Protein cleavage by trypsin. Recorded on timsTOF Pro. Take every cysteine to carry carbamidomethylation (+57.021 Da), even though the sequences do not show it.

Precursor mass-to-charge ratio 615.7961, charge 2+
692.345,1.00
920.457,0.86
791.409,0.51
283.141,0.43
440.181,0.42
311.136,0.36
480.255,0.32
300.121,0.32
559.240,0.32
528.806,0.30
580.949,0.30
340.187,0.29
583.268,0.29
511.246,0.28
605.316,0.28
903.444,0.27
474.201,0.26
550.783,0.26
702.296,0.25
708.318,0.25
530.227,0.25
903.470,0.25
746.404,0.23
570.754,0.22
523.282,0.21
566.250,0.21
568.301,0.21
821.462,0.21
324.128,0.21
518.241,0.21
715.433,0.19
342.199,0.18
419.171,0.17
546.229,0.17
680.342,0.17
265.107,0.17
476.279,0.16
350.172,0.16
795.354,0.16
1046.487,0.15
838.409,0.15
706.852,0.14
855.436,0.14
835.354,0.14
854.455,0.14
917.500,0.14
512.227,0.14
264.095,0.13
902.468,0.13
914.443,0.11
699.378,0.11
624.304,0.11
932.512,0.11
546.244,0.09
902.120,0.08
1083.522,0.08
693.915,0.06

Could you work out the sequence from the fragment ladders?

The 2+ precursor ion, m/z 615.7961, has neutral mass 1229.578 Da.

Series: y; read from: C-terminus; start: water plus a proton (19.018):
y? 476.279: +457.261 = an open gap
y? 605.316: +129.037 = E
y? 692.345: +87.029 = S
y? 791.409: +99.064 = V
y? 920.457: +129.048 = E
y? 1083.522: +163.065 = Y
From the last y ion up to MH+: 147.06 = F

b series, N-terminal end first, starting from the mass of a proton (1.007):
b2 311.136: +310.129 = tentatively F + Y, order unknown
b3 440.181: +129.045 = E

The steps fix FYEVSE[457.261 Da], where a mass stands for residues that they leave open.

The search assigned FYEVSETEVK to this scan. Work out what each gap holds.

TEVK accounts for the 457.261 gap (calc. 457.254).
Peptide mass: 1229.582 Da (calculated).

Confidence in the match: 99%
Peak labels:
ion	m/z
y4	476.279
y5	605.316
y6	692.345
y7	791.409
y8	920.457
y9	1083.522
b2	311.136
b3	440.181
y8-NH3	903.444
a2	283.141